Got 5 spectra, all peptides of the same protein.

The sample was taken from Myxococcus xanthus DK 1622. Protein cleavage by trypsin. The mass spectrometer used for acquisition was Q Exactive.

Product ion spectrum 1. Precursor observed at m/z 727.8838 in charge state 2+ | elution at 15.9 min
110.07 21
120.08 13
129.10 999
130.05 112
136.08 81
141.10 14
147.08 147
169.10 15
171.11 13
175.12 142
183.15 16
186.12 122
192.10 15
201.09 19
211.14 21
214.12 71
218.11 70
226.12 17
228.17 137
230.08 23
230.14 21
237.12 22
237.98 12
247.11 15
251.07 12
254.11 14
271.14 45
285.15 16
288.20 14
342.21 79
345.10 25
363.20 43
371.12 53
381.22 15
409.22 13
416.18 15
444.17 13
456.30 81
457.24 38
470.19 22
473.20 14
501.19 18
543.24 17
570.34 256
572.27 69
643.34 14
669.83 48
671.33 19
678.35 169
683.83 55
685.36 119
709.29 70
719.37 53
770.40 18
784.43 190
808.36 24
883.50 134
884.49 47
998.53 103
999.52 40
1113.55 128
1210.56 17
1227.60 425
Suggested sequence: VKNDDVVDNPAIR (secure)
Interpreted peaks:
- int PA-28, 141.10
- int PA, 169.10
- y(1), 175.12
- b(2)-17, 211.14
- b(2), 228.17
- int ND, 230.08
- y(2), 288.20
- b(3), 342.21
- int NDD, 345.10
- int NDDV, 444.17
- y(4), 456.30
- b(4), 457.24
- int KNDD, 473.20
- y(5), 570.34
- b(5), 572.27
- a(6), 643.34
- y(12)-17(2+), 669.83
- b(6), 671.33
- y(12)(2+), 678.35
- y(6), 685.36
- precursor-17(2+), 719.37
- b(7), 770.40
- y(7), 784.43
- y(8), 883.50
- y(9), 998.53
- y(10), 1113.55
- y(11)-17, 1210.56
- y(11), 1227.60

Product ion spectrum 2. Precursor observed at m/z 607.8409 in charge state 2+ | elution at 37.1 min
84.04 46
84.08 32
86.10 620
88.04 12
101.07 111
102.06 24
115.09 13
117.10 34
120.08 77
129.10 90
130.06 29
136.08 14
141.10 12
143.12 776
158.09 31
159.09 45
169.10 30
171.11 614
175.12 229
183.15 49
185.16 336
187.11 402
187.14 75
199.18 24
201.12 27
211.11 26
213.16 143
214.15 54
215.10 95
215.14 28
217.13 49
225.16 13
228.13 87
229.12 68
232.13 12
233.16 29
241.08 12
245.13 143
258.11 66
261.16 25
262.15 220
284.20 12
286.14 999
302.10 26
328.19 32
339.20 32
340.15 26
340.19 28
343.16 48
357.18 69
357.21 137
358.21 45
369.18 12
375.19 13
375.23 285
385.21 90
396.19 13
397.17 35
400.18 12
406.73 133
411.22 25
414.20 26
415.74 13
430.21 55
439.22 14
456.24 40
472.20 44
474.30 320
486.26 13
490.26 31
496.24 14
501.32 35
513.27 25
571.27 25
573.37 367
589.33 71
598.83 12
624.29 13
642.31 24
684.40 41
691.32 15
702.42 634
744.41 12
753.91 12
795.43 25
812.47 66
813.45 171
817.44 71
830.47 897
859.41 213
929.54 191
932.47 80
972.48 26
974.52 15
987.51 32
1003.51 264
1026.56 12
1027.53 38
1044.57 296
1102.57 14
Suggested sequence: GLDVQEVVISR (secure)
Interpreted peaks:
- immonium E-18, 84.04
- immonium L/I, 86.10
- immonium D, 88.04
- immonium Q, 101.07
- immonium E, 102.06
- a(2), 143.12
- y(1)-17, 158.09
- b(2), 171.11
- y(1), 175.12
- int VI-28, 185.16
- int DV-28, 187.11
- int IS, 201.12
- int VI, 213.16
- int DV, 215.10
- int VQ, 228.13
- int LD, 229.12
- y(2)-17, 245.13
- int QE, 258.11
- y(2), 262.15
- b(3), 286.14
- int LDV, 328.19
- int DVQ, 343.16
- int VQE, 357.18
- a(4), 357.21
- y(3)-17, 358.21
- y(3), 375.23
- b(4), 385.21
- y(7)-18(2+), 406.73
- y(7)(2+), 415.74
- int LDVQ, 456.24
- int DVQE, 472.20
- y(4), 474.30
- b(5)-17, 496.24
- b(5), 513.27
- y(5), 573.37
- precursor-18(2+), 598.83
- b(6)-18, 624.29
- b(6), 642.31
- y(6)-18, 684.40
- y(6), 702.42
- y(7)-18, 812.47
- y(7)-17, 813.45
- y(7), 830.47
- y(8), 929.54
- y(9)-18, 1026.56
- y(9)-17, 1027.53
- y(9), 1044.57

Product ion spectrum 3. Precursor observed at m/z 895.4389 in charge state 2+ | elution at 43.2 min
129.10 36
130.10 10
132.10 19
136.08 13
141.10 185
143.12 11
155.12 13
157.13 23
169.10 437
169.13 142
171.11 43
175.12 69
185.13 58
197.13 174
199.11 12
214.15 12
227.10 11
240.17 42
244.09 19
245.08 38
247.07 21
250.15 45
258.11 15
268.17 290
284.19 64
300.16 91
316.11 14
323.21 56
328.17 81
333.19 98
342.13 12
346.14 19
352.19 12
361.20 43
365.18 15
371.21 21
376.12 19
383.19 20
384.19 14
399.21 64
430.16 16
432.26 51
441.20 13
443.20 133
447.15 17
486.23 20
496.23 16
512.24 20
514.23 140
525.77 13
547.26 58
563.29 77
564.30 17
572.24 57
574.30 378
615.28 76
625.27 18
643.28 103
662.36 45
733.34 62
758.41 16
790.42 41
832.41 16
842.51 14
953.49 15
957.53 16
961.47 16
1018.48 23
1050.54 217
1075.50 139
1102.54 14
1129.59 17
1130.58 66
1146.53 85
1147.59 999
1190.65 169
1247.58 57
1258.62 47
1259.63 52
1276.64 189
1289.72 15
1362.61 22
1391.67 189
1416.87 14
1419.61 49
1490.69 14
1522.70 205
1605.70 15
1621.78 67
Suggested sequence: APVMDEPPYQVMVGTR (probable)
Interpreted peaks:
- immonium Y, 136.08
- a(2), 141.10
- b(2), 169.10
- int PV-28, 169.13
- y(1), 175.12
- int PV, 197.13
- int EP-28, 199.11
- int EP, 227.10
- a(3), 240.17
- int DE, 245.08
- int MD, 247.07
- b(3)-18, 250.15
- b(3), 268.17
- int PVM, 328.17
- y(3), 333.19
- int DEP, 342.13
- int VMD, 346.14
- a(4), 371.21
- int MDE, 376.12
- b(4), 399.21
- y(4), 432.26
- int PVMD, 443.20
- a(5), 486.23
- b(5)-18, 496.23
- b(5), 514.23
- y(9)(2+), 525.77
- y(5), 563.29
- int PVMDE, 572.24
- y(10)(2+), 574.30
- a(6), 615.28
- b(6)-18, 625.27
- b(6), 643.28
- y(6), 662.36
- y(7), 790.42
- y(8), 953.49
- y(9), 1050.54
- y(10)-18, 1129.59
- y(10), 1147.59
- y(11)-18, 1258.62
- y(11)-18+i, 1259.63
- y(11), 1276.64
- y(12), 1391.67
- y(13), 1522.70
- y(14), 1621.78

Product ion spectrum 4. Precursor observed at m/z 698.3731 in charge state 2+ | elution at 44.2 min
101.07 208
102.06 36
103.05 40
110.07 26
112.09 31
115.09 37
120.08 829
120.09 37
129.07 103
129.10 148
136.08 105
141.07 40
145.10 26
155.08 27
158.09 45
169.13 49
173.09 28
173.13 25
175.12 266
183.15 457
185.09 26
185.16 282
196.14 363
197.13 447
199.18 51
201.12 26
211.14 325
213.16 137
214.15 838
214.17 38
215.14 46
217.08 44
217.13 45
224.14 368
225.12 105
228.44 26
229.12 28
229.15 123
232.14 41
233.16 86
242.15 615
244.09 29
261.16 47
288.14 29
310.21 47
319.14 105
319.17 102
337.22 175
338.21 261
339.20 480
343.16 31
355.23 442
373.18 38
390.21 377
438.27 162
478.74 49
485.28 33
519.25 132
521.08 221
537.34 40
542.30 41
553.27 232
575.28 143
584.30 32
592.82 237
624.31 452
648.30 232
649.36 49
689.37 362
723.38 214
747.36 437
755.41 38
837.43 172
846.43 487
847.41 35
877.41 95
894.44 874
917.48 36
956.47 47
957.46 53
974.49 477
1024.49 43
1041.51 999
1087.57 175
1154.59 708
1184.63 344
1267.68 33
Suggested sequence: QLLFGNVAYASGR (secure)
Interpreted peaks:
- a(1), 101.07
- immonium R-17, 112.09
- immonium F, 120.08
- immonium Y, 136.08
- y(1)-17, 158.09
- y(1), 175.12
- a(2), 214.15
- b(2)-18, 224.14
- b(2)-17, 225.12
- y(2), 232.14
- int LF-28, 233.16
- b(2), 242.15
- int LF, 261.16
- int FGN, 319.14
- y(3), 319.17
- b(3)-18, 337.22
- b(3)-17, 338.21
- b(3), 355.23
- y(4)-17, 373.18
- y(4), 390.21
- b(4)-17, 485.28
- b(5)-17, 542.30
- y(5), 553.27
- y(6), 624.31
- precursor-18(2+), 689.37
- y(7), 723.38
- b(7)-17, 755.41
- y(8), 837.43
- y(9)-17, 877.41
- y(9), 894.44
- y(10)-17, 1024.49
- y(10), 1041.51
- y(11), 1154.59
- y(12), 1267.68
Probably co-isolated: VLPLQVVEESQR [z=2] - b(2) 213.16, b(3) 310.21, y(4) 519.25, y(5) 648.30, y(6) 747.36, y(7) 846.43, y(8) 974.49, y(9) 1087.57, y(10) 1184.63

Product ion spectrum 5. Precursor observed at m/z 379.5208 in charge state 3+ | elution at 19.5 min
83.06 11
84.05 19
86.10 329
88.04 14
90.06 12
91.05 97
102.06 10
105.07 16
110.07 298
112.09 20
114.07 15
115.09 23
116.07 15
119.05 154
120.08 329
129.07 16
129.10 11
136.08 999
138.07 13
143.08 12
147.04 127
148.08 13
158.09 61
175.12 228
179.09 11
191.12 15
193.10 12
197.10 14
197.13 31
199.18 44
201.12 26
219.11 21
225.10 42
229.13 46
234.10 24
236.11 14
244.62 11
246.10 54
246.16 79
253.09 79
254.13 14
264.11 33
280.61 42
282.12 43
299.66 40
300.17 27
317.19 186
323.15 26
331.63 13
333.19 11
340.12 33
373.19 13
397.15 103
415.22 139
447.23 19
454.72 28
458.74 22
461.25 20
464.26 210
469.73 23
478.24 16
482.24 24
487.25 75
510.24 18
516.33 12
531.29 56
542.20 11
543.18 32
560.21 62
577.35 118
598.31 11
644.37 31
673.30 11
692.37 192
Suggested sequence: YGSHDIFAAR (secure)
Interpreted peaks:
- immonium L/I, 86.10
- immonium D, 88.04
- immonium H, 110.07
- immonium R-17, 112.09
- int AA-28, 115.09
- immonium F, 120.08
- immonium Y, 136.08
- int AA, 143.08
- y(1)-17, 158.09
- y(1), 175.12
- int FA-28, 191.12
- a(2), 193.10
- int SH-28, 197.10
- int FA, 219.11
- int SH, 225.10
- y(2)-17, 229.13
- y(2), 246.16
- int HD, 253.09
- int GSH-18, 264.11
- b(5)(2+), 280.61
- int GSH, 282.12
- y(3)-17, 300.17
- y(3), 317.19
- int SHD, 340.12
- int GSHD, 397.15
- y(7)(2+), 415.22
- y(4)-17, 447.23
- y(8)(2+), 458.74
- y(4), 464.26
- y(9)-18(2+), 478.24
- y(9)(2+), 487.25
- b(5)-18, 542.20
- b(5), 560.21
- y(5), 577.35
- b(6), 673.30
- y(6), 692.37

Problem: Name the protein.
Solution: Uncharacterized protein (MXAN_5391, Q1D1D5).

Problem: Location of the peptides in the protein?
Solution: GLDVQEVVISR (202-212), YGSHDIFAAR (240-249), QLLFGNVAYASGR (377-389), APVMDEPPYQVMVGTR (397-412), VKNDDVVDNPAIR (413-425).

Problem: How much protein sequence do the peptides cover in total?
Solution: They account for 63 of the protein's 437 residues (14%).